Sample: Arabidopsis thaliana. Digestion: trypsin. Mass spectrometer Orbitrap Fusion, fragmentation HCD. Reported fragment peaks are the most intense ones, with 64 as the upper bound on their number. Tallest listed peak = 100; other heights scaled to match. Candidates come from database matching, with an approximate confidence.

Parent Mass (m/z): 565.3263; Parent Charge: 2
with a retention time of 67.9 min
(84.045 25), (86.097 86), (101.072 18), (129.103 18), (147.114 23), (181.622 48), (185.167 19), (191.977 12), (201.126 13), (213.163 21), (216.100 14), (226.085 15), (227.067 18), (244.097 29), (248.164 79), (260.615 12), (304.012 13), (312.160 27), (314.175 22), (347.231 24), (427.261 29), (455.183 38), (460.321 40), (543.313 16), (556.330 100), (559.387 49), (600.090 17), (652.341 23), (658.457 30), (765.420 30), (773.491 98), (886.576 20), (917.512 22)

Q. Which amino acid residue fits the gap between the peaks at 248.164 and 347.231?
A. Subtraction gives 99.067, which matches the residue mass of valine (V) (99.068).

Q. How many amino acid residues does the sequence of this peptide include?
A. Its length is 10 residues.

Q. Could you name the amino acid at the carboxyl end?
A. That is lysine (K).

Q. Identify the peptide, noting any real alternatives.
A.
- QDIDVVLVTK	99%

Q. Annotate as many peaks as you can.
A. immonium Q-NH3 = 84.045; immonium L/I = 86.097; a1 = 101.072; y1-H2O = 129.103; y1 = 147.114; int. VL-CO = 185.167; int. VT = 201.126; int. VL = 213.163; a2 = 216.100; b2-H2O = 226.085; b2-NH3 = 227.067; b2 = 244.097; y2 = 248.164; int. DVV = 314.175; y3 = 347.231; int. IDVV = 427.261; b4-NH3 = 455.183; y4 = 460.321; p-H2O²⁺ = 556.330; y5 = 559.387; b6-H2O = 652.341; y6 = 658.457; b7-H2O = 765.420; y7 = 773.491; y8 = 886.576

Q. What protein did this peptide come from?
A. NERD domain-containing protein (C24_LOCUS5391, A0A5S9WS47), residues 65 to 74 (other genes whose proteins hold it: 3).